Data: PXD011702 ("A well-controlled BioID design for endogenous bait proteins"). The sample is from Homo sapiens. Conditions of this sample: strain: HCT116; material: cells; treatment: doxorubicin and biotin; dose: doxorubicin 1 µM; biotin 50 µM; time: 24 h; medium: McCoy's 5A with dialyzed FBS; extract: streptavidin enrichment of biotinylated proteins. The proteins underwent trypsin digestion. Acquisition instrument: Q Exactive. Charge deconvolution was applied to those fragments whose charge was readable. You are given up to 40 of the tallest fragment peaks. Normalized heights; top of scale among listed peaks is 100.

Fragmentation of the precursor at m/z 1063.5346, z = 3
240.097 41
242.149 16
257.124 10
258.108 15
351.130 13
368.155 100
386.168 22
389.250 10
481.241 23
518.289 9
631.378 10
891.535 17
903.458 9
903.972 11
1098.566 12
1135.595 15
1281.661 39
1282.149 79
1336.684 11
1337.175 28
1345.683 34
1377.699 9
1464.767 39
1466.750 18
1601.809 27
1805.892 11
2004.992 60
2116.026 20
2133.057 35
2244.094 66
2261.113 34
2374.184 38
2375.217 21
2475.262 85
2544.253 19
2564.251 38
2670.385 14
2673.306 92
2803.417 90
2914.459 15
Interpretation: EQQLQSTLQQAQGFHSEIEDFLLELTR (0.99)
Mods: none; Elemental formula: C139H218N38O48; Mass error: +1.1 ppm; Bond coverage: 18 of 26; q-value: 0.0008; Order not fixed by the main ion series: E1-Q2, A11-Q12, G13-F14, E17-I18, E19-D20, F21-L22, L25-R27
Explained peaks:
240.097 → b2-H2O
242.149 → internal QL
257.124 → internal QQ
258.108 → b2
368.155 → b3-H2O
386.168 → b3
389.250 → y3
481.241 → b4-H2O
518.289 → y4
631.378 → y5
891.535 → y7
903.458 → y15++
1135.595 → y9
1281.661 → y22++
1336.684 → y23-H2O++
1337.175 → y23-NH3++
1345.683 → y23++
1377.699 → y11
1464.767 → y12
1601.809 → y13
1805.892 → y15
2004.992 → y17
2116.026 → y18-NH3
2133.057 → y18
2244.094 → y19-NH3
2261.113 → y19
2374.184 → y20
2475.262 → y21
2544.253 → y22-H2O
2673.306 → y23-NH3
2803.417 → y24
2914.459 → y25-NH3